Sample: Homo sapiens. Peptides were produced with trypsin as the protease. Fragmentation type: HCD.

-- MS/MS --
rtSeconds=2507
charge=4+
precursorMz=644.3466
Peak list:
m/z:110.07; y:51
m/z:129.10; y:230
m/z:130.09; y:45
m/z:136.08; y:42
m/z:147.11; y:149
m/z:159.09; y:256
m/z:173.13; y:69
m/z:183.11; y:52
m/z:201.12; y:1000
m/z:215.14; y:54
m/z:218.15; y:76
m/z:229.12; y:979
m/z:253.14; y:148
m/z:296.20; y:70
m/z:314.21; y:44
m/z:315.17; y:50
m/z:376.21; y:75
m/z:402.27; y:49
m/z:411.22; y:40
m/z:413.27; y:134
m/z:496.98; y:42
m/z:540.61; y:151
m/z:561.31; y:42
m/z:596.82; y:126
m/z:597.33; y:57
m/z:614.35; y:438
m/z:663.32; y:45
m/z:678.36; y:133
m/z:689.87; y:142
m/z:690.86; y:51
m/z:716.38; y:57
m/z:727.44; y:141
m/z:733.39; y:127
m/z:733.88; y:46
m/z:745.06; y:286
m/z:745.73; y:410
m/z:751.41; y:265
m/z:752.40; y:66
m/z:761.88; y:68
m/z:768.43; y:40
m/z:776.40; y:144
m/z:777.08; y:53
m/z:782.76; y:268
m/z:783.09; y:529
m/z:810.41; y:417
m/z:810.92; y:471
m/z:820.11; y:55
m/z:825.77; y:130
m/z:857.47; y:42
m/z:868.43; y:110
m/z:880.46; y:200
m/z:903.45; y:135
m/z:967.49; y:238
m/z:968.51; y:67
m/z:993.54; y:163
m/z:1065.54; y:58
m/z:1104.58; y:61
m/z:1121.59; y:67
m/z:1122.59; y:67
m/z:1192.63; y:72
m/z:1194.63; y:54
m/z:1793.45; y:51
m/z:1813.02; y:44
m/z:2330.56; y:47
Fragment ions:
- y1 +K, 147.11
- y2 +A, 218.15
- y4 +AL, 402.27
- y6 +PD, 614.35
- y7 +H, 751.41
- y7²⁺, 376.21
- y8 +E, 880.46
- y9 +L, 993.54
- y10 +Q, 1121.59
- y10²⁺, 561.31
- y11 +A, 1192.63
- y11²⁺, 596.82
- y12²⁺ +W, 689.87
- y13²⁺ +S, 733.39
- y14²⁺ +G, 761.88
- y15²⁺ +P, 810.41
- y15³⁺, 540.61
- y17²⁺ +AD, 903.45
- y18²⁺ +K, 967.49
- y19³⁺ +V, 678.36
- y21³⁺ +SL, 745.06
- y22³⁺ +I, 782.76
- y23³⁺ +E, 825.77
- b2 +VE, 229.12
- b21²⁺, 1122.59
- y1-H2O, 129.10
- y1-NH3, 130.09
- y6-NH3, 597.33
- y10-NH3, 1104.58
- b4-H2O, 411.22
- a2, 201.12
- a3, 314.21
- KAD internal, 315.17
- immonium H, 110.07
- immonium W, 159.09
- y22³⁺ 13C, 783.09
- y15²⁺ 13C, 810.92
Rank 1: VEISLVKADPGSWAQLEHPDALAK
Reliability: confident
Other candidates: nothing close
Elemental formula: C116H184N30O36 | Theoretical neutral mass: 2573.3490 Da | Error: +3.2 ppm | Matched intensity: 78% | Cleavages seen: 20 of 23 | From protein: Integrin beta-1-binding protein 2 (ITGB1BP2, Q9UKP3) | Neutral mass: 2573.357 Da